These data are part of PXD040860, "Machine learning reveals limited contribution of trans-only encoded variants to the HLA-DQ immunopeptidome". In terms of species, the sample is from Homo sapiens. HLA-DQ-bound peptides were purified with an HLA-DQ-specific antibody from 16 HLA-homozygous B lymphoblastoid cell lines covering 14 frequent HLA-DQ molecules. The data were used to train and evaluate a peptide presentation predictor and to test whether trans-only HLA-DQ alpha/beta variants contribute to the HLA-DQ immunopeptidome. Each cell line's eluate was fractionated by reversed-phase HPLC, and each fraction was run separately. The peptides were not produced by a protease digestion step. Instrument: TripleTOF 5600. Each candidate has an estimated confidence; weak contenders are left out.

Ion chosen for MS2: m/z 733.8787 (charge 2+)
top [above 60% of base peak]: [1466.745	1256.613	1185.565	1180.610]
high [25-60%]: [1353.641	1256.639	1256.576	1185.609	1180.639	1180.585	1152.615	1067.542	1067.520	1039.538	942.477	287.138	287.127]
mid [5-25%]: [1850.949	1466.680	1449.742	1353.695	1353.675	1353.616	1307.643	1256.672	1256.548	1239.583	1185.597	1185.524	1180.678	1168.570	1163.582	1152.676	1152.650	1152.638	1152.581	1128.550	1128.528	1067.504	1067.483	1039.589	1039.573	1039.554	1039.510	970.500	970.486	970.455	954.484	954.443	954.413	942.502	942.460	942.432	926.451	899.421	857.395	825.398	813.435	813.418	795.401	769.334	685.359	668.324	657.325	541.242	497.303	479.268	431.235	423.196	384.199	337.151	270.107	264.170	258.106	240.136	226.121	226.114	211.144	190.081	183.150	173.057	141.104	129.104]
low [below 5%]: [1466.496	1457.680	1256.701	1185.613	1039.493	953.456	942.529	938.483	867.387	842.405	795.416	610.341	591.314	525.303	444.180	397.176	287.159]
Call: LPAGWEQRELPNG - 99%
Mods: none | Molecular formula: C65H99N19O20 | Theoretical neutral mass: 1465.7314 Da | Explained intensity: 46% | From protein: NEDD4-like E3 ubiquitin-protein ligase WWP2 (WWP2, O00308) | Protein positions: 302-314 | Protein's organism: Homo sapiens | Precursor neutral mass: 1465.743 Da | Order not fixed by the main ion series: N12-G13
Identified fragments: {"190.081": "y2", "287.138": "y3", "685.359": "y6", "813.418": "y7", "942.460": "y8", "1128.550": "y9", "1185.565": "y10", "1256.613": "y11", "1353.641": "y12", "211.144": "b2", "938.483": "b8", "1067.520": "b9", "1180.610": "b10", "173.057": "y2-NH3", "270.107": "y3-NH3", "668.324": "y6-NH3", "795.416": "y7-H2O", "1168.570": "y10-NH3", "1239.583": "y11-NH3", "264.170": "b3-H2O", "1163.582": "b10-NH3", "183.150": "a2", "1039.538": "a9", "1152.615": "a10", "1466.745": "precursor", "226.121": "internal PAG", "444.180": "internal WEQ", "541.242": "internal PAGWE"}